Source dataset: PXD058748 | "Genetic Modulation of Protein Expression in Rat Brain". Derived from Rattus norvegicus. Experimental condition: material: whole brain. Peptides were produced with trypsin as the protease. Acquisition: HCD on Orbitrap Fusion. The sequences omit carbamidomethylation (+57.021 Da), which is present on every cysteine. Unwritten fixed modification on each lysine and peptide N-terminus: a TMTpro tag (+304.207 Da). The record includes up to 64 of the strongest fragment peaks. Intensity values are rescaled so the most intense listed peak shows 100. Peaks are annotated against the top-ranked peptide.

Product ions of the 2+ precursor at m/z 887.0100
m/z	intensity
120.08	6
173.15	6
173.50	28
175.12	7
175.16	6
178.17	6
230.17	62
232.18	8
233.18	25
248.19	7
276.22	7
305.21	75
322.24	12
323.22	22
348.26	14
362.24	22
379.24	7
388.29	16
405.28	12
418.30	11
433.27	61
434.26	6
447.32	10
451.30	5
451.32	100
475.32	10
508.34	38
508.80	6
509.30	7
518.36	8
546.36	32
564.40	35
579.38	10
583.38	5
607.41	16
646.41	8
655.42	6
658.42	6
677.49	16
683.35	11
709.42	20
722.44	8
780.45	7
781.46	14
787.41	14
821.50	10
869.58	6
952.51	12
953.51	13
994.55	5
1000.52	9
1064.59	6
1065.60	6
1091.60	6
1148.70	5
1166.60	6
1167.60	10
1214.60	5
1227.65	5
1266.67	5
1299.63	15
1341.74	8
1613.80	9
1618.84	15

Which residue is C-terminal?
K (lysine).

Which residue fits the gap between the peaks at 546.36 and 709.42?
A difference of 163.06 is observed; it matches tyrosine (Y), residue mass 163.06.

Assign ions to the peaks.
305.21 [whole tag], 405.28 [a1], 433.27 [b1], 451.32 [y1], 508.34 [y2], 518.36 [a2], 546.36 [b2], 607.41 [y3], 709.42 [b3], 722.44 [y4], 780.45 [b4], 821.50 [y5], 952.51 [b6], 953.51 [b6 isotope], 1064.59 [y8], 1065.60 [y8 isotope], 1166.60 [b8], 1227.65 [y9]

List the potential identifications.
QIYAGDVDVGK
Match probability: 0.90
Also possible: none

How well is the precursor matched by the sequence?
Since the calculated m/z is 887.0055, the error works out to +5.0 ppm.